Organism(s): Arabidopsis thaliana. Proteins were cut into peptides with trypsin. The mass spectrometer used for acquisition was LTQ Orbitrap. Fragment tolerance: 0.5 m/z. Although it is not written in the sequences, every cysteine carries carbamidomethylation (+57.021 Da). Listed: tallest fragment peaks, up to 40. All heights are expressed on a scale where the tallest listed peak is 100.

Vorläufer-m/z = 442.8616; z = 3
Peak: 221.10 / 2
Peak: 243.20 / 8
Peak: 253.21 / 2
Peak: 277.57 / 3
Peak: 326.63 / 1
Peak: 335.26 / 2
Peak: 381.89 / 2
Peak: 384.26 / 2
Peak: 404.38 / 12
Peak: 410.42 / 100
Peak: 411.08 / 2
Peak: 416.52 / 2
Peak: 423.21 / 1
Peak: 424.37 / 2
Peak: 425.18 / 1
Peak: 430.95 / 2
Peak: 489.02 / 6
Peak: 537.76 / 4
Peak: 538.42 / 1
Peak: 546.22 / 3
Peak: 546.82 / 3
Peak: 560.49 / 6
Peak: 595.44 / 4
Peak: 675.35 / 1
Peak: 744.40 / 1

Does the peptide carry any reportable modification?
Reportable modification: yes; phosphorylation on S7.

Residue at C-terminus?
R (arginine).

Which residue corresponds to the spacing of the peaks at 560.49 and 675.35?
Between the peaks lies a gap of 114.86, matching aspartate (D), for which the residue mass is 115.03.

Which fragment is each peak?
y4++ (243.20), y9++ (537.76), y10++ (595.44), b2 (253.21), b5 (560.49), b6 (675.35), y9-H3PO4++ (489.02), y10-H3PO4++ (546.22), b7-H3PO4 (744.40), prec-H3PO4+++ (410.42)

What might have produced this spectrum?
  HDGIHDS(+79.97)PRGR: 0.99